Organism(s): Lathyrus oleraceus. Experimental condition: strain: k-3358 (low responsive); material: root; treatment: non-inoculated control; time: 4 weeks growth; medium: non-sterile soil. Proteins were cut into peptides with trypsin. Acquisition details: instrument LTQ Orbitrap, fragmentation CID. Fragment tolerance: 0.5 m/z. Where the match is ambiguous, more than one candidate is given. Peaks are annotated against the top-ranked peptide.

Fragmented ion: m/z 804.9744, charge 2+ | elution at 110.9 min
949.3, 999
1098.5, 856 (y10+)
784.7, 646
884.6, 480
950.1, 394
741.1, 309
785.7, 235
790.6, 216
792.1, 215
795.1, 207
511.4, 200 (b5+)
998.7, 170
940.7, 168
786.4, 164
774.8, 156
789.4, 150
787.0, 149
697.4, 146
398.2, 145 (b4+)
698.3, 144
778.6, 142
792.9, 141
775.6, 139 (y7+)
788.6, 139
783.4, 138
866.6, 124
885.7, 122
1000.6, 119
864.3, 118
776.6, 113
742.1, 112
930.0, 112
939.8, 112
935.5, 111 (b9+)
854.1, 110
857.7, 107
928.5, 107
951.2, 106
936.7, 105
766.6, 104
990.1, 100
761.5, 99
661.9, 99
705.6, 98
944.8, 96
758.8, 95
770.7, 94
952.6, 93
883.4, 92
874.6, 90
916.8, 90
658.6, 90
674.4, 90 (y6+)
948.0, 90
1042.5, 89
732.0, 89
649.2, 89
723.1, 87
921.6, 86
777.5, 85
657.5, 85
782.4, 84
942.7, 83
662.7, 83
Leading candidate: AINVIPLLTPAVMEK
How sure: probable, 90%
Molecular formula: C74H129N17O20S
Theoretical neutral mass: 1607.9321 Da
Explained intensity: 14%
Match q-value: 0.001
Source protein: Probable voltage-gated potassium channel subunit beta (KIW84_061311, A0A9D4W4P0)
Protein positions: 298-312
Taxon: Pisum sativum
Observed mass: 1607.934 Da